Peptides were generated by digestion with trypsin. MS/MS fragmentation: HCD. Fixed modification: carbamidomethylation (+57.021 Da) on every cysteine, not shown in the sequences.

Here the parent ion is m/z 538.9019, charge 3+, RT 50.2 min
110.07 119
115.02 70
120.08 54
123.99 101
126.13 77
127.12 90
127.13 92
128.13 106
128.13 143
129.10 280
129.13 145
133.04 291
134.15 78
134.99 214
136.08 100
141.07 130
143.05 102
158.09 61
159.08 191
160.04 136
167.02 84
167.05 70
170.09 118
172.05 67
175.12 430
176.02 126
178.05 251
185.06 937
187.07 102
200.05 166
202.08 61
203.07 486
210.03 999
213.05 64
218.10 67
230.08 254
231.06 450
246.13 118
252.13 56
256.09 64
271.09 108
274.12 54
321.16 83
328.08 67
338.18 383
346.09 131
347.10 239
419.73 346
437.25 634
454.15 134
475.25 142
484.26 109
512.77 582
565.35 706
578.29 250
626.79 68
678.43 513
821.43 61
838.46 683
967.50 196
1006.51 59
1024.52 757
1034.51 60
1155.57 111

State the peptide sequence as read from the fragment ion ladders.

Precursor neutral mass is 1613.684 Da (m/z 538.9019, charge state 3+).

For the y series, read from the C-terminus and start from water plus a proton (19.018):
y1 175.12: +156.10 = R
y2 338.18: +163.06 = Y
y3 437.25: +99.07 = V
y4 565.35: +128.10 = K
y5 678.43: +113.08 = L/I
y6 838.46: +160.03 = C(+57.02)
y7 967.50: +129.04 = E
y8 1024.52: +57.02 = G
y9 1155.57: +131.05 = M
Whole peptide (MH+) minus the last y ion: 459.12 = a gap, not read here

b ions read from the N-terminal end; the starting point is a proton (1.007):
b2 231.06: +230.05 = possibly D + D
b3 346.09: +115.03 = D

From b 346.09, y 1155.57 and the neutral mass: 114.04 = N

What the steps support is [230.05]DNMGECLKVYR; they leave the rest open. Any L could be I.

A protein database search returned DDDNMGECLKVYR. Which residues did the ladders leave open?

The gap of 230.05 is DD, calculated 230.054.
The peptide's calculated mass is 1613.681 Da.

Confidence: almost certain
Peak labels:
* 175.12 = y1
* 338.18 = y2
* 437.25 = y3
* 565.35 = y4
* 678.43 = y5
* 838.46 = y6
* 419.73 = y6^2+
* 967.50 = y7
* 484.26 = y7^2+
* 1024.52 = y8
* 512.77 = y8^2+
* 1155.57 = y9
* 578.29 = y9^2+
* 231.06 = b2
* 346.09 = b3
* 158.09 = y1-NH3
* 321.16 = y2-NH3
* 821.43 = y6-NH3
* 475.25 = y7-H2O^2+
* 1006.51 = y8-H2O
* 626.79 = y10-NH3^2+
* 213.05 = b2-H2O
* 328.08 = b3-H2O
* 203.07 = a2
* 159.08 = int GE-CO
* 187.07 = int GE
* 202.08 = int DN-CO
* 230.08 = int DN
* 246.13 = int CL-CO
* 274.12 = int CL
* 347.10 = int GEC
* 133.04 = imm C(cam)
* 136.08 = imm Y